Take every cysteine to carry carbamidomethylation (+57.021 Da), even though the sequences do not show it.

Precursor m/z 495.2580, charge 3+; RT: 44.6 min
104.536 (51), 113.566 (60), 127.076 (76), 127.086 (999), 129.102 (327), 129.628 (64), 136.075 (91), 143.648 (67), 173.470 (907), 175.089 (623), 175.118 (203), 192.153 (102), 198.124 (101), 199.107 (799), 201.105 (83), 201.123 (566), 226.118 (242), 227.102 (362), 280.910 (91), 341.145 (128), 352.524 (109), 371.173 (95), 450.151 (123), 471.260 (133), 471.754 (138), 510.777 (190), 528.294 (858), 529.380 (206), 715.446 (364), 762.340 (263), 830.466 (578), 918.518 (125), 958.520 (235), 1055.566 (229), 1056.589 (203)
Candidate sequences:
1. AMPEPQDGELKIR 99%
Mods: none; Calculated mass: 1482.7501 Da; Error: +1.4 ppm; Bonds covered: 6 of 12; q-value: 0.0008; Protein match: Synaptic vesicle membrane protein VAT-1 homolog-like (VAT1L, Q9HCJ6); Measured neutral mass: 1482.752 Da; Order not fixed by the main ion series: A1-E4, G8-E9, L10-I12
What each peak is:
175.118,y1
529.380,y4
715.446,y6
830.466,y7
958.520,y8
1055.566,y9
528.294,y9 2+
471.260,y8-NH3 2+
175.089,a2
341.145,int PQD

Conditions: This one is from Homo sapiens. Conditions of this sample: material: brain, cerebellar vermis; hemisphere: right; extract: TiO2 phosphopeptide enrichment. The digestion used trypsin. Recorded with HCD fragmentation (instrument: Orbitrap Fusion).